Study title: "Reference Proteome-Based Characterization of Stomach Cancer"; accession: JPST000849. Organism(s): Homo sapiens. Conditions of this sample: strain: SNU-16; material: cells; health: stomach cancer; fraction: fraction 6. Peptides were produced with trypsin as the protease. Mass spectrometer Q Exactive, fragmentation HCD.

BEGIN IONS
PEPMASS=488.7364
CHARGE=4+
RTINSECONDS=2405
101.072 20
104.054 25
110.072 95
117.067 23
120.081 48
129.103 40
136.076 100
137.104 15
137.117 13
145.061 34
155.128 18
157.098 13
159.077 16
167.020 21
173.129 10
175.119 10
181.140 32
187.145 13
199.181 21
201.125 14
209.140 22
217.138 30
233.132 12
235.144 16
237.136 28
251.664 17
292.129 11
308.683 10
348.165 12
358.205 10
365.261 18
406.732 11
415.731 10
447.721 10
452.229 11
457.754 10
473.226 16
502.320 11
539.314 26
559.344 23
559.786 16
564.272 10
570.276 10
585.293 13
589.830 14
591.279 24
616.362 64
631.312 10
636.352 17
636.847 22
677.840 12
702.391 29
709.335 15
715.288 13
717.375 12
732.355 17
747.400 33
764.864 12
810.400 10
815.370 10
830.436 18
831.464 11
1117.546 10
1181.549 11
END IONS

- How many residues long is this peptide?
  The peptide is 18 residues long.

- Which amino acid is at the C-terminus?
  Residue: arginine (R).

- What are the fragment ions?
  y1 (181.140), y3 (365.261), y4 (502.320), y4^2 (251.664), y5 (559.344), y6 (616.362), y6^2 (308.683), y7 (747.400), y8^2 (447.721), y11 (1181.549), y11^2 (591.279), y13^2 (709.335), y13^3 (473.226), y15^3 (570.276), b2 (145.061), y8-CH4SO (830.436), y11-CH4SO (1117.546), y14-NH3^2 (764.864), a2 (117.067), internal GV-CO (129.103), internal GV (157.098), internal TG (159.077), internal VT-CO (173.129), internal VT (201.125), internal HV-CO (209.140), internal HV (237.136), internal YQ (292.129), imm. Q (101.072), imm. M (104.054), imm. H (110.072), imm. Y (136.076)

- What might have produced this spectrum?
  - SGVYQHVTGEM(ox)MGGHAIR(+6) | probable
- SGVYQHVTGEMM(ox)GGHAIR(+6) | outside chance
Localization is not certain.

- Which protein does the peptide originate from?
  Cathepsin B (CTSB, P07858), residues 264 to 281.

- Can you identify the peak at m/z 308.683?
  The peak at m/z 308.683 belongs to y6^2, i.e. the last 6 residues (GGHAIR), charge 2+.